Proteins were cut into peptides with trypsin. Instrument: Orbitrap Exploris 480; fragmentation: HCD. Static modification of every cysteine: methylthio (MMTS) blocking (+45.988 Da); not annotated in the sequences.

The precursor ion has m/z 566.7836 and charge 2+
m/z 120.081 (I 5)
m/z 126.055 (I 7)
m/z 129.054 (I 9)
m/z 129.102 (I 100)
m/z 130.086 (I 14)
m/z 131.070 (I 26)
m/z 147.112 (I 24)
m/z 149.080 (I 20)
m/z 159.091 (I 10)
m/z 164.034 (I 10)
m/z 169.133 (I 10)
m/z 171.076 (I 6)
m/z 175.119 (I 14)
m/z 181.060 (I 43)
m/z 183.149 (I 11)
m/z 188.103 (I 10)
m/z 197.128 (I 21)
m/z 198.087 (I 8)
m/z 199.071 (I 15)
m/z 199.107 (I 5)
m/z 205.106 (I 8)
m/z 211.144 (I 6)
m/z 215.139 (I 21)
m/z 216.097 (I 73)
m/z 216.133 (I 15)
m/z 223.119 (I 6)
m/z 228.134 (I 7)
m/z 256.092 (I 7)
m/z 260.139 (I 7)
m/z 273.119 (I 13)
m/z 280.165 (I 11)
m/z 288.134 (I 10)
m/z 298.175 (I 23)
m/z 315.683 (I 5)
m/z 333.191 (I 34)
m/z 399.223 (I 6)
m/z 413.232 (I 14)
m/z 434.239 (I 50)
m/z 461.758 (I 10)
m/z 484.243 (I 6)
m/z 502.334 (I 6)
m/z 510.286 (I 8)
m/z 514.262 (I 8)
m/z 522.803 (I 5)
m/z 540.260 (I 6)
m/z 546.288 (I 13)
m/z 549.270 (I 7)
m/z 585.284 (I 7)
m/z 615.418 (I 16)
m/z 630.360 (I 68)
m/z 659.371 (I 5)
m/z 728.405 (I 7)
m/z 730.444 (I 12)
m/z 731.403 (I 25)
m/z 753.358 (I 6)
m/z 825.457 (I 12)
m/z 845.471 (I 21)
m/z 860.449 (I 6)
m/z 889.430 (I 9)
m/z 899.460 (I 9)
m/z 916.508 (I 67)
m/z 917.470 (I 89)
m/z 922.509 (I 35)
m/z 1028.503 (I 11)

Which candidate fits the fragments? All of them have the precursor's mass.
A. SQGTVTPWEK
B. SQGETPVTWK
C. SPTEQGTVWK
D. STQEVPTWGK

B
b and y ions with a match: 5 for A, 10 for B, 2 for C and 1 for D.

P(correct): 0.99
Peak assignments:
y1-H2O+ 129.102
y1-NH3+ 130.086
y1+ 147.112
imm. W 159.091
int. PV-CO 169.133
a2+ 188.103
int. PV 197.128
b2-H2O+ 198.087
b2-NH3+ 199.071
int. TP 199.107
b2+ 216.097
b3-NH3+ 256.092
int. TW-CO 260.139
b3+ 273.119
int. TPV-H2O 280.165
int. TW 288.134
int. TPV 298.175
y5++ 315.683
y2+ 333.191
int. TPVT 399.223
y3+ 434.239
y9-H2O++ 514.262
y5+ 630.360
y6+ 731.403
y7+ 860.449
y8-H2O+ 899.460
y8+ 917.470
y9-NH3+ 1028.503
Another precursor seems to contribute: SKADDLLITR (2+, m/z 566.32): y1+ 175.119, b2+ 216.133, y4+ 502.334, y5+ 615.418, y6+ 730.444, y7+ 845.471, y8+ 916.508